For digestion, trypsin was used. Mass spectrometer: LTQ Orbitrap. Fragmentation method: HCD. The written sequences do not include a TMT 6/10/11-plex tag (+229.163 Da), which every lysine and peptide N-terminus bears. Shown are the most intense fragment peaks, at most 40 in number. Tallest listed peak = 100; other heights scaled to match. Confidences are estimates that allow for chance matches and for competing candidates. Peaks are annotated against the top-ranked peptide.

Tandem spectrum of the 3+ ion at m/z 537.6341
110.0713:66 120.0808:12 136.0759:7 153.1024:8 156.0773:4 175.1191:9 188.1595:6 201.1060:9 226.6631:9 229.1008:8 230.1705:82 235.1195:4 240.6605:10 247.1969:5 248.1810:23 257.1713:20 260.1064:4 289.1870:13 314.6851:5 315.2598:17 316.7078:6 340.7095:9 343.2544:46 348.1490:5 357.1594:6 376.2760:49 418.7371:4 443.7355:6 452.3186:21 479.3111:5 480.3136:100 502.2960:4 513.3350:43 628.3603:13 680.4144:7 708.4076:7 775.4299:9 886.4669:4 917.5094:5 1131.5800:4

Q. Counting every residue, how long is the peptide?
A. 9 residues.

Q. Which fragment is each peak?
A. 376.2760 y1 | 513.3350 y2 | 257.1713 y2++ | 628.3603 y3 | 314.6851 y3++ | 775.4299 y4 | 1131.5800 y7 | 343.2544 b1 | 480.3136 b2 | 240.6605 b2++ | 289.1870 b3++ | 708.4076 b4 | 418.7371 b5++ | 886.4669 y5-NH3 | 443.7355 y5-NH3++ | 315.2598 a1 | 452.3186 a2 | 680.4144 a4 | 201.1060 int. PM-CO | 229.1008 int. PM | 235.1195 int. HP | 260.1064 int. MQ | 357.1594 int. PMQ | 110.0713 immonium H | 120.0808 immonium F | 230.1705 tag ion

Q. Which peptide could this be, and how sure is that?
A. LHPMQFDHK
How sure: confident

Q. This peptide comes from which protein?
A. Mediator of RNA polymerase II transcription subunit 7 (MED7, O43513), residues 67 to 75.

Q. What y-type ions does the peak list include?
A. y1, y2, y3, y4 and y7.

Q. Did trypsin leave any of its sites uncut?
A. None.

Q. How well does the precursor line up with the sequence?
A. Calc. m/z 537.6341, error 0.0 ppm.